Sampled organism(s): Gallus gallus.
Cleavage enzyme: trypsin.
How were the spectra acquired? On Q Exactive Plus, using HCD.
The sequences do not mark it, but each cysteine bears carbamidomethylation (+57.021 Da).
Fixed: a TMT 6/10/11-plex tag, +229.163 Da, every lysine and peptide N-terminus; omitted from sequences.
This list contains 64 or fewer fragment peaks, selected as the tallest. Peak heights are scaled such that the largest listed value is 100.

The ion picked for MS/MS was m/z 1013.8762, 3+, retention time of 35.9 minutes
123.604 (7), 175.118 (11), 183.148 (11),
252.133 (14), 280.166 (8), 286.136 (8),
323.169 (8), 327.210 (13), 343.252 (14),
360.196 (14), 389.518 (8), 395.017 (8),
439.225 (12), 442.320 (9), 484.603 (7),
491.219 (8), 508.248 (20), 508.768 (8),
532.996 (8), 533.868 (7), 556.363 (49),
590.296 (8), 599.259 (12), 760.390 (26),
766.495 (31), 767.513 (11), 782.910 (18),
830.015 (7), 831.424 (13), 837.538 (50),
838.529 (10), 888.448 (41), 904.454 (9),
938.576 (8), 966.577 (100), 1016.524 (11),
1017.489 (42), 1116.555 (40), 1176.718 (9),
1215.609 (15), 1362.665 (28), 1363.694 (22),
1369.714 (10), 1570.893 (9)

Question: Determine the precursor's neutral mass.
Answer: By the relation M = (m/z − 1.00728) × 3, M is 3038.607 Da.

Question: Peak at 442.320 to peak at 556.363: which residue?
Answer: The gap comes to 114.043. The residue that fits is asparagine (N), residue mass 114.043.

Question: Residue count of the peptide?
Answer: Length: 26 residues.

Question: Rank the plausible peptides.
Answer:
* LVNPLAEPLNNCIFVVEGAGLTEGQR, probability 99%

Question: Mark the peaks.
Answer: y1 175.118 | int VEG 286.136 | b1 343.252 | y3 360.196 | int PLNN 439.225 | b2 442.320 | b3 556.363 | int PLNNC 599.259 | y7 760.390 | b5 766.495 | y8 831.424 | b6 837.538 | y9 888.448 | a7 938.576 | b7 966.577 | y10 1017.489 | y11 1116.555 | b9 1176.718 | y12 1215.609

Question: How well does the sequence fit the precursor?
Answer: +0.2 ppm, based on a calculated m/z of 1013.8760.

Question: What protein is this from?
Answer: Protein-glutamine gamma-glutamyltransferase 2 (TGM2, Q01841), residues 609 to 634 (not unique: other genes encoding it, 1).

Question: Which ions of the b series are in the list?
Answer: b1, b2, b3, b5, b6, b7 and b9.